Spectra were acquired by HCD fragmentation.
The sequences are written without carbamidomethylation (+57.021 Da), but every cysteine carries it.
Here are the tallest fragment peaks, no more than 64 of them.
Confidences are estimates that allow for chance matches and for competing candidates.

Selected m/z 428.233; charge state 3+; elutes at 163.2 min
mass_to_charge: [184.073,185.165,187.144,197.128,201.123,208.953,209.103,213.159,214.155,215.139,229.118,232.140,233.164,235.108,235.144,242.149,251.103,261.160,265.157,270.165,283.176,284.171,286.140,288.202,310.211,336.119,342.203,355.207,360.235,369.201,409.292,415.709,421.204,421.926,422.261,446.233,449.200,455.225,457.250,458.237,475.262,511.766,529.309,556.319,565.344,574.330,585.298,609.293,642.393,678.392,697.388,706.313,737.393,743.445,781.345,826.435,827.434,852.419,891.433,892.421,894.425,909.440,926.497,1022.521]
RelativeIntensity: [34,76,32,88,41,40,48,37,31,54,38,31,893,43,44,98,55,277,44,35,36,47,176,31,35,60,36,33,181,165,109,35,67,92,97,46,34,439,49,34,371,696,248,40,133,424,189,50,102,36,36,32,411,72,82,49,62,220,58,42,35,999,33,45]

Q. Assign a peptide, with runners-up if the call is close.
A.
  LFLGDYVDRGK [confident]

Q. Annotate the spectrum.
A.
- a2, 233.164
- b2, 261.160
- int LGD, 286.140
- int GDY, 336.119
- y3, 360.235
- y6(2+), 369.201
- int LGDY, 449.200
- y8(2+), 455.225
- y4-H2O, 457.250
- y4-NH3, 458.237
- y4, 475.262
- y9(2+), 511.766
- y5-H2O, 556.319
- y5, 574.330
- y10(2+), 585.298
- y6, 737.393
- y7, 852.419
- y8-H2O, 891.433
- y8-NH3, 892.421
- y8, 909.440
- y9, 1022.521

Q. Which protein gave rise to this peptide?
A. Serine/threonine-protein phosphatase PP1-alpha catalytic subunit (PPP1CA, P62136), residues 88 to 98 (shared; other genes: 2).

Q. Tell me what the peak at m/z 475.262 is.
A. The identity of the m/z 475.262 peak is y4: the last 4 residues (DRGK), charge 1+.